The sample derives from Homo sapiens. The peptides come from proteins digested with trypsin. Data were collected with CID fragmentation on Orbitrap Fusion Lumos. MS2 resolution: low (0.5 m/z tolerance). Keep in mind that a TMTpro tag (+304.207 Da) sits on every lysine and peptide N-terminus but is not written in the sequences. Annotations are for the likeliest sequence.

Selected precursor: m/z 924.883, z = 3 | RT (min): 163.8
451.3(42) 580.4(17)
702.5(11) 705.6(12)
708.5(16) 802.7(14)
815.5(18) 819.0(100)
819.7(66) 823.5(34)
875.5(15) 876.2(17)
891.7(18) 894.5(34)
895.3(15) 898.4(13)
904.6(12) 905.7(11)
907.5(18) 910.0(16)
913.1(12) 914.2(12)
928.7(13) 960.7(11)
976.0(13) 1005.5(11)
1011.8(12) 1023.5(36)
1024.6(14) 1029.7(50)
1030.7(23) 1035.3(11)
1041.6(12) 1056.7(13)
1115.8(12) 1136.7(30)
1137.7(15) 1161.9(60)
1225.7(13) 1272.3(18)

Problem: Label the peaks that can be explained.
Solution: 451.3 y1 | 580.4 y2 | 708.5 y3 | 823.5 y4 | 894.5 y5 | 1023.5 y6 | 1136.7 y7 | 702.5 b4 | 815.5 b5 | 928.7 b6 | 1029.7 b7 | 1225.7 b9 | 705.6 b11 2+ | 819.0 b13 2+ | 875.5 b14 2+ | 976.0 b16 2+ | 1161.9 b19 2+ | 1005.5 y6-H2O | 895.3 y5 M+1 | 1024.6 y6 M+1 | 1030.7 b7 M+1 | 1137.7 y7 M+1

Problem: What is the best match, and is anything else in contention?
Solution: GLQVLLTPVLANILEADQEK (prob. 0.99)

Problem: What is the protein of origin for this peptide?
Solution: Serine/threonine-protein kinase TBK1 (TBK1, Q9UHD2), residues 272 to 291.

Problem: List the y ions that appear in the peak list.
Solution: y1, y2, y3, y4, y5, y6 and y7.

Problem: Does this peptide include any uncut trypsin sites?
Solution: No missed cleavages.

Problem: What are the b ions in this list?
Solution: b4, b5, b6, b7, b9, b11, b13, b14, b16 and b19.